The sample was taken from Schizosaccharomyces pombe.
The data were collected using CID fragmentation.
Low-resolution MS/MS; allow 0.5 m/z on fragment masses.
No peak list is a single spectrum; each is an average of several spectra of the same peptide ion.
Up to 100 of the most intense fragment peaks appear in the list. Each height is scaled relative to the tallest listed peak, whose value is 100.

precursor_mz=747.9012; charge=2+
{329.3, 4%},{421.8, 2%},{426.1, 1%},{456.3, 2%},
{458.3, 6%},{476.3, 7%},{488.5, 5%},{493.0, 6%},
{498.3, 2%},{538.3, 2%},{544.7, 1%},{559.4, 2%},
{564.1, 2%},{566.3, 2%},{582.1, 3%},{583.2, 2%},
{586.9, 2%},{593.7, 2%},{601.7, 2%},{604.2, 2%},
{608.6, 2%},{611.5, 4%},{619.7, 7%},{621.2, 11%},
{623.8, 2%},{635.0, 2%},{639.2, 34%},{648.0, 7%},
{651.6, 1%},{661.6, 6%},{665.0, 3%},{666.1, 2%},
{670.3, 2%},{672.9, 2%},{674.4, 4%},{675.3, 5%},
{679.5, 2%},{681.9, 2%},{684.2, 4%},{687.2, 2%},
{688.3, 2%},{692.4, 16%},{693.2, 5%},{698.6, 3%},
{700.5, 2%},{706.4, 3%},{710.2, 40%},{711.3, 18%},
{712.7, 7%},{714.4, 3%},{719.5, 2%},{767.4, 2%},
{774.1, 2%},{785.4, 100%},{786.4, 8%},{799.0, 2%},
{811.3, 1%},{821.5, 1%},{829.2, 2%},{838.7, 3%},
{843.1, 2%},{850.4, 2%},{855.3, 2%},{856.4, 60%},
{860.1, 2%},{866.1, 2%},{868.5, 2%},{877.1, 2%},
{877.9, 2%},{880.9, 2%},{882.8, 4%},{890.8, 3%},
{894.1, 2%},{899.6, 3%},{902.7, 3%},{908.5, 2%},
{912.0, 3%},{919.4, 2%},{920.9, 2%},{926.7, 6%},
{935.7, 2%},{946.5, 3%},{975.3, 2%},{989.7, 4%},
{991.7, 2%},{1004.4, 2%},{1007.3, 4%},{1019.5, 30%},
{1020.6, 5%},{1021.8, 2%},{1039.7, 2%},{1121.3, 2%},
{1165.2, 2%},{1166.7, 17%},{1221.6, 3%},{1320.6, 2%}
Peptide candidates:
- SLQFYAPSLDVVR (99%)
Protein match: S-adenosylmethionine decarboxylase proenzyme (spe2, Q9P7E3)
Organism: Schizosaccharomyces pombe
Fragment assignments:
y7	785.4
y8	856.4
b6	710.2
b5	639.2
y9	1019.5
b6+i	711.3
y10	1166.7
b6-18	692.4
b5-18	621.2
y7+i	786.4
b4	476.3
b4-18	458.3
y9+i	1020.6
b3	329.3
b11	1221.6
y7-18	767.4
y6-18	670.3
b12	1320.6